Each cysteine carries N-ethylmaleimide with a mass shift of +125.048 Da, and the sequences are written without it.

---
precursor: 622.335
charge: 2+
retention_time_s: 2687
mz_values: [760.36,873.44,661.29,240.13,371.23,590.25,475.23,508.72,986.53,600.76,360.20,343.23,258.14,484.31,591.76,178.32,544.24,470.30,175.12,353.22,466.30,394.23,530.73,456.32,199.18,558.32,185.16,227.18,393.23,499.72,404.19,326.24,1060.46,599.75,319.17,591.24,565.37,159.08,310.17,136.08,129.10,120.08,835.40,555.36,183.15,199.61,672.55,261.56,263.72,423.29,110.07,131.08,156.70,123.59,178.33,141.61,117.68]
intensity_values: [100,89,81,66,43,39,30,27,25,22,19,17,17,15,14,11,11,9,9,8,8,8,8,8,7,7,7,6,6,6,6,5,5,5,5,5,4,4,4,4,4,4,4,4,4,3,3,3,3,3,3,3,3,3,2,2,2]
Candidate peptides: {"GTVIIVAN[+0.9840]DGQR": 0.99}
Calculated mass: 1242.6568 Da | Intensity explained: 74% | Backbone bonds with an ion: 9 of 11 | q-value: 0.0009 | Observed mass: 1242.655 Da | Stretches of unproven order: G1-T2, G10-Q11
Fragment matches:
y1 175.12
y3 360.20
y4 475.23
y5 590.25
y6 661.29
y7 760.36
y8 873.44
y9 986.53
b2 159.08
b3 258.14
b4 371.23
b5 484.31
b3-H2O 240.13
b4-H2O 353.22
b5-H2O 466.30
b6-H2O 565.37
a2 131.08
a4 343.23
a5 456.32
internal II-CO 199.18
internal II 227.18
internal VII 326.24

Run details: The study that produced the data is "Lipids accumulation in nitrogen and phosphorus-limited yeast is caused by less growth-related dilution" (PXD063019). Organisms in this study: Yarrowia lipolytica and Rhodotorula toruloides. Sample details: strain: IFO0880; material: cells; method: label-free data-dependent acquisition, Orbitrap Fusion Lumos. Enzyme used for proteolysis: trypsin. The fragments were produced by HCD.